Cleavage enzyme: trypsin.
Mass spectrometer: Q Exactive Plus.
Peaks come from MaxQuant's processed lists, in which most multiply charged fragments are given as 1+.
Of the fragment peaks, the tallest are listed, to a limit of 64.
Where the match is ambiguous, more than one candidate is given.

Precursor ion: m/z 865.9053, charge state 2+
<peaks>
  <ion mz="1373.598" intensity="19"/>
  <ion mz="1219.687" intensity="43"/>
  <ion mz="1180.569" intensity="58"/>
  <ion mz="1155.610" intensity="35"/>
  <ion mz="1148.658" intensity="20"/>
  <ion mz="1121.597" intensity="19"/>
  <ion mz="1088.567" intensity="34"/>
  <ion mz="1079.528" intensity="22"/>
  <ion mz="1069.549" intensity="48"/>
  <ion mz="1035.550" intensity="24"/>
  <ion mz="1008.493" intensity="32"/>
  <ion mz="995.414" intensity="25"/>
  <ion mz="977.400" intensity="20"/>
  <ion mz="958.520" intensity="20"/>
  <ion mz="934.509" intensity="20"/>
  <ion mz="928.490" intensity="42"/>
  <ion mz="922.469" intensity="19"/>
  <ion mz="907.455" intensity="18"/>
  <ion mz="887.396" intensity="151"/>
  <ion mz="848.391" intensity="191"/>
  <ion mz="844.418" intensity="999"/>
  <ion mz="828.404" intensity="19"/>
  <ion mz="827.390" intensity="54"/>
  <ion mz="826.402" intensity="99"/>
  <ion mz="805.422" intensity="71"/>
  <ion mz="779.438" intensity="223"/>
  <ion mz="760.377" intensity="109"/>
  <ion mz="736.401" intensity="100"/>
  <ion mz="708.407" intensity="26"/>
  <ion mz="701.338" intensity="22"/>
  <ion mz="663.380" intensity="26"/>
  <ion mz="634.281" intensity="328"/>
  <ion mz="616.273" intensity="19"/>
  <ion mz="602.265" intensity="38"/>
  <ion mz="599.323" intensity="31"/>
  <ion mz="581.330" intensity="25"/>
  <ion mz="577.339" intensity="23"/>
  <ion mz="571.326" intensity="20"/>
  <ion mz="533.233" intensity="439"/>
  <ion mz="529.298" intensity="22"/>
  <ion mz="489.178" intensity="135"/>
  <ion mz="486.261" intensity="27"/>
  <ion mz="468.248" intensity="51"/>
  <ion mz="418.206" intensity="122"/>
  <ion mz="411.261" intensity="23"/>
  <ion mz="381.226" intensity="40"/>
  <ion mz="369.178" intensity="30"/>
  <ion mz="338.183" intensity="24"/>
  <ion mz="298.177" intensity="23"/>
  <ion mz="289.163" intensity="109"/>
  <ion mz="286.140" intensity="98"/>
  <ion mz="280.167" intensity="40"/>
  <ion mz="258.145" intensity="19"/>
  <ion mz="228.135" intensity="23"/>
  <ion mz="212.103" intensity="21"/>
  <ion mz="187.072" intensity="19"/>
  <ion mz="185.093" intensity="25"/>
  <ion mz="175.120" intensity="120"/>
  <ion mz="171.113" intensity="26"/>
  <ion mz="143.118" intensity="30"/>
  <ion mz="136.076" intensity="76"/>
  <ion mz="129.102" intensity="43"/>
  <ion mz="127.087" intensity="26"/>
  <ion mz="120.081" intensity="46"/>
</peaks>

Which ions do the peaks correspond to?
175.12: y1 | 187.07: b2 | 258.15: a3 | 286.14: b3 | 289.16: y2 | 338.18: internal SLH | 418.21: y3 | 468.25: b5-H2O | 486.26: b5 | 489.18: internal SLHC(+47.98) | 533.23: y4 | 581.33: b6-H2O | 616.27: y5-H2O | 634.28: y5 | 708.41: a7 | 736.40: b7 | 826.40: y7-H2O | 827.39: y7-NH3 | 844.42: y7 | 887.40: b8 | 977.40: y8-H2O | 995.41: y8 | 1079.53: b10-H2O | 1180.57: b11-H2O

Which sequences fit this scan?
ADVISLHC(+47.98)PLTDENR
Estimated confidence: probable, 90%
Alternatives: none found

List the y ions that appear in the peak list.
y1, y2, y3, y4, y5, y7 and y8.

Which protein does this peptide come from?
Hydroxyacid dehydrogenase (HWQ14_06310, A0A7H8UBS4), residues 197 to 211; it is shared, with other genes numbering 1.